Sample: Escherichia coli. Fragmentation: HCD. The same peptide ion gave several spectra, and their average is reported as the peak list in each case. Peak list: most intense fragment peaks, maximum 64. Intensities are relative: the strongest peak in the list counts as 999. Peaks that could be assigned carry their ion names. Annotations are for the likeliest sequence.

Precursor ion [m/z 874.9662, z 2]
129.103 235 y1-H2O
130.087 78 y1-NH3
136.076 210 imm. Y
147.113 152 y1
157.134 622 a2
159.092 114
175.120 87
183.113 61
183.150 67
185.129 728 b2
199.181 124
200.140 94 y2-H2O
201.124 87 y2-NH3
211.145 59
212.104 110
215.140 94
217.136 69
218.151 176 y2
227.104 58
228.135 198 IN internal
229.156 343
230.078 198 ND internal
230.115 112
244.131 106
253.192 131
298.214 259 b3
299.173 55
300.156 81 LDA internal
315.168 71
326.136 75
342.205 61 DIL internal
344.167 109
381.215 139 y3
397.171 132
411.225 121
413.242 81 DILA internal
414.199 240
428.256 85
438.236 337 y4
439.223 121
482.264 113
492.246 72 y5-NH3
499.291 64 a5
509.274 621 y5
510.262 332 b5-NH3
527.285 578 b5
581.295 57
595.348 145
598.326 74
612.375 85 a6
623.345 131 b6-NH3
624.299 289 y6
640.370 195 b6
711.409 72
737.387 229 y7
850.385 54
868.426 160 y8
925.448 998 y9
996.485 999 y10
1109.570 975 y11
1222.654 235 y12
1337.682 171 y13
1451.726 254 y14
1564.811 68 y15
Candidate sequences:
* AIINDILAGMLDAGYAK (secure, 99%)
Modifications: none | Bonds covered: 15 of 16 | Residues the ladder does not order: A1-I2